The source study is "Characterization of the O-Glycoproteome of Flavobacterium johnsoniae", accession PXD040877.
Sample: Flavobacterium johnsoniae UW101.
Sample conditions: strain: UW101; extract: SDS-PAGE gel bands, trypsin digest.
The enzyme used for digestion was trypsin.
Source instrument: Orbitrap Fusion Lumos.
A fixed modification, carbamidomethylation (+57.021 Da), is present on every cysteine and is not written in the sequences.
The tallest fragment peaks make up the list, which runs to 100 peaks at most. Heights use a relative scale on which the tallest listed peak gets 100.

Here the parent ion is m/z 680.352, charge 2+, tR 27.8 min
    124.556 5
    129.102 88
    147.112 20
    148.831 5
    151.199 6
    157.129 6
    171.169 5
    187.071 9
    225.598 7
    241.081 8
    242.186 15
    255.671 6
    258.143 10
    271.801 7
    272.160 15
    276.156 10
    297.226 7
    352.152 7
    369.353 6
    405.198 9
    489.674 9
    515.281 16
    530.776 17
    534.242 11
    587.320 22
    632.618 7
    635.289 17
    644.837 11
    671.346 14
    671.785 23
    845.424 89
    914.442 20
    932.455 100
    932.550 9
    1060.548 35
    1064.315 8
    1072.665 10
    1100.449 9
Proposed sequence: AN[+0.9840]LKSPLTEEEK (firm)
Formula: C58H98N14O23; Monoisotopic mass: 1358.6929 Da; Intensity explained: 78%; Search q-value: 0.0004; Order not shown by the fragments: P6-L7
Interpreted peaks: [(129.10, "y1-H2O"), (147.11, "y1"), (187.07, "b2"), (242.19, "internal-LK"), (258.14, "y2-H2O"), (272.16, "a3"), (276.16, "y2"), (405.20, "y3"), (515.28, "b5"), (530.78, "y9++"), (534.24, "y4"), (587.32, "y10++"), (635.29, "y5"), (644.84, "y11++"), (671.35, "precursor-H2O++"), (845.42, "y7"), (914.44, "y8-H2O"), (932.46, "y8"), (1060.55, "y9")]